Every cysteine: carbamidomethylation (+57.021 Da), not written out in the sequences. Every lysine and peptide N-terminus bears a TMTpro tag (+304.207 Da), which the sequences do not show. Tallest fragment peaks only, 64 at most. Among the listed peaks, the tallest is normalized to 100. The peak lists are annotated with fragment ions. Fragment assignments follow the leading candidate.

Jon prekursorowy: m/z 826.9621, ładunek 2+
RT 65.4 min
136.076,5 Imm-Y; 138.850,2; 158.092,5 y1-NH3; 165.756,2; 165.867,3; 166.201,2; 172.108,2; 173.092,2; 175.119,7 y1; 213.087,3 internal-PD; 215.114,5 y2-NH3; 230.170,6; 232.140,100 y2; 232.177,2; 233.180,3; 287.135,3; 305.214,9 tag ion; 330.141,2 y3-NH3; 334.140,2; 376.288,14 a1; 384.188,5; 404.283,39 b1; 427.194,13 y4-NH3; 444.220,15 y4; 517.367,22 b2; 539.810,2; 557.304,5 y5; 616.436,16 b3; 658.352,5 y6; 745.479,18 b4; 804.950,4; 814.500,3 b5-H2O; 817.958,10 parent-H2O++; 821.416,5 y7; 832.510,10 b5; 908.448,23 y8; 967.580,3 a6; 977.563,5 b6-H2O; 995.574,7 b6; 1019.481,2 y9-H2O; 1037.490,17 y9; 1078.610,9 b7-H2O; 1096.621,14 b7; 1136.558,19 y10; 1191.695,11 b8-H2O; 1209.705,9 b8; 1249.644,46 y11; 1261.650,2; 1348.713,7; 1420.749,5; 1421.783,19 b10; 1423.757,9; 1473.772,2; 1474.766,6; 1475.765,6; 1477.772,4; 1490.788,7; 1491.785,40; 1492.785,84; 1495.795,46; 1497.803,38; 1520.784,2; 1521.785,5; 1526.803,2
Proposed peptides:
  VLVESYTLPDGR, 0.99
Mods: only the fixed ones | Formula: C68[13C]7H122N16[15N]2O23 | Calculated mass: 1651.9106 Da | Share of listed intensity explained: 62% | Backbone bonds with an ion: 10 of 11 | From protein: Actin-related protein 2 (Actr2, P61161) | Peptide ends: one end was not made by the enzyme | Residues whose order the peaks leave open: P9-D10

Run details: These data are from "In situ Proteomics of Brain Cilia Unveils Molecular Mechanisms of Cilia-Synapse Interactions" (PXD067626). The origin of the sample is Mus musculus. Sample details: extract: streptavidin-enriched biotinylated proteins; fraction: fraction 5. The proteins underwent trypsin digestion. For these spectra the fragmentation method was HCD.